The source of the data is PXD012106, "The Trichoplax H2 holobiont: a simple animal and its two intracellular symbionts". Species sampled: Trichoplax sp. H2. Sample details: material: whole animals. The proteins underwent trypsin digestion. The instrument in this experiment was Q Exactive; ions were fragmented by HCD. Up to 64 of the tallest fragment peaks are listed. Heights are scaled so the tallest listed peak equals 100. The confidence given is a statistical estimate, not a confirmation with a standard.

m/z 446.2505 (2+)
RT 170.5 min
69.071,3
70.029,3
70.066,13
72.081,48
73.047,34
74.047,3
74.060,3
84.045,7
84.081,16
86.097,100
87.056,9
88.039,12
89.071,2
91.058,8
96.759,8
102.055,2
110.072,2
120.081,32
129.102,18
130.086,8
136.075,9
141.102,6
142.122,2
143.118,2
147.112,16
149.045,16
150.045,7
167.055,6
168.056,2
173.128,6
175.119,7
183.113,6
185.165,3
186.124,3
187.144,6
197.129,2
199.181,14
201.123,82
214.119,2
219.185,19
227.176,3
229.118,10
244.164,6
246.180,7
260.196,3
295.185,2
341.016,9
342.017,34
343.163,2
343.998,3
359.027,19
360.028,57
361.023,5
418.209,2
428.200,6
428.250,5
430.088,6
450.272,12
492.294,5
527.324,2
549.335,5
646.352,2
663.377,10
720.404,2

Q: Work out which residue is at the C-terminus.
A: Lysine [K].

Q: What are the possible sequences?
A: DLNVGFVK
Est. probability: 0.98

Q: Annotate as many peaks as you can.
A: V immonium (72.08), K-NH3 immonium (84.08), L/I immonium (86.10), N immonium (87.06), a1 (88.04), F immonium (120.08), y1-H2O (129.10), y1-NH3 (130.09), y1 (147.11), int NV-CO (186.12), a2 (201.12), int NV (214.12), b2 (229.12), y2 (246.18), b3 (343.16), int NVGF (418.21), y4 (450.27), y5 (549.34), y6-NH3 (646.35), y6 (663.38)

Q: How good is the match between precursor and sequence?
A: Compared with the calculated m/z (446.2504), the error amounts to +0.3 ppm.